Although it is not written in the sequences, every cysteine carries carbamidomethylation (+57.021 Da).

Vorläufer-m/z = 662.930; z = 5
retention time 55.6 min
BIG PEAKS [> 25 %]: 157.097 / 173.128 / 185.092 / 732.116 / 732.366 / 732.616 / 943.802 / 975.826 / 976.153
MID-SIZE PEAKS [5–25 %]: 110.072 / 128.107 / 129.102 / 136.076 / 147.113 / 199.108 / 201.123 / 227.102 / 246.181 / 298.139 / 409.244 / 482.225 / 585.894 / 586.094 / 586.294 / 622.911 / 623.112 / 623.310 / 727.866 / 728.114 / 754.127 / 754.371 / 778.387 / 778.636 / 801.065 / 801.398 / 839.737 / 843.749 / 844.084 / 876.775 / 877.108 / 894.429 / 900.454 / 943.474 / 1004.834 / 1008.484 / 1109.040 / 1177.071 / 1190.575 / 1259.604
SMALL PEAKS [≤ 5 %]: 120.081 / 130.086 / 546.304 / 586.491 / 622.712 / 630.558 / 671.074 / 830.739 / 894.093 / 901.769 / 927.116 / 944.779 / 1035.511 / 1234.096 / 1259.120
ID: TVPSPEAVQ(deam)ILYQRMRYEYEFYHYVK
Estimated confidence: uncertain
Close rivals: TVPSPEAVQILYQ(deam)RMRYEYEFYHYVK - outside chance; TVPSPEAVQILYQRMRYEYEFYHYVK as its M+1 isotope - outside chance
Observed mass: 3309.614 Da
Fragment annotation for the leading candidate: [(110.07, "H immonium"), (120.08, "F immonium"), (129.10, "y1-H2O"), (130.09, "y1-NH3"), (136.08, "Y immonium"), (147.11, "y1"), (173.13, "a2"), (201.12, "b2"), (246.18, "y2"), (298.14, "internal-PEA"), (409.24, "y3"), (482.23, "internal-PSPEA"), (546.30, "y4"), (622.91, "y24^5"), (623.11, "y24^5 M+1"), (623.31, "y24^5 M+2"), (801.07, "y17+++"), (801.40, "y17+++ M+1"), (844.08, "y18+++"), (877.11, "y19+++"), (943.80, "y21+++"), (976.15, "y22+++")]

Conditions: Sample origin: Homo sapiens. Protease for the digest: trypsin. The experiment used HCD for fragmentation.